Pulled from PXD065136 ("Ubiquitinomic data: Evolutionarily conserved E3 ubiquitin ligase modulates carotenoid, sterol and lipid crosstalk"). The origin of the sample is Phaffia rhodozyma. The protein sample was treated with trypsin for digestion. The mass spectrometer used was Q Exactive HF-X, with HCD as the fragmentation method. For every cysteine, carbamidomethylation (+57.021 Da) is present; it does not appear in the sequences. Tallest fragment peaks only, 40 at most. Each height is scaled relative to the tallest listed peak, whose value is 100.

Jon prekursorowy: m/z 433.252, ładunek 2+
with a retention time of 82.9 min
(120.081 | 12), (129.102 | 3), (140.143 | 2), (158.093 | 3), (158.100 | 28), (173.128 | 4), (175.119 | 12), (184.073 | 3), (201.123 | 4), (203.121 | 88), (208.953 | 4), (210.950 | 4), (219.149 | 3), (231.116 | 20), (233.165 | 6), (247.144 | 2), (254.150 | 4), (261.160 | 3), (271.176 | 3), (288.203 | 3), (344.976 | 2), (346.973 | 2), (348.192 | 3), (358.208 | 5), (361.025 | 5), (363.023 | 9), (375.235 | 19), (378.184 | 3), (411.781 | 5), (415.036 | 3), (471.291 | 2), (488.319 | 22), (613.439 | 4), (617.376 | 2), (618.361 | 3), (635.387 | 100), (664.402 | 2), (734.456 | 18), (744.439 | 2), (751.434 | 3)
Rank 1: MVFLSLR - firm
Calculated monoisotopic mass: 864.4891 Da
Explained intensity: 80%
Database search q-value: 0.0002
Taxon: Phaffia rhodozyma
Precursor neutral mass: 864.489 Da
Order not fixed by the main ion series: none
Fragment ions:
120.081,imm F
158.093,y1-NH3
173.128,internal LS-CO
175.119,y1
201.123,internal LS
203.121,a2
219.149,internal VF-CO
231.116,b2
233.165,internal FL-CO
247.144,internal VF
261.160,internal FL
271.176,y2-NH3
288.203,y2
348.192,internal FLS
358.208,y3-NH3
375.235,y3
378.184,b3
471.291,y4-NH3
488.319,y4
617.376,y5-H2O
618.361,y5-NH3
635.387,y5
734.456,y6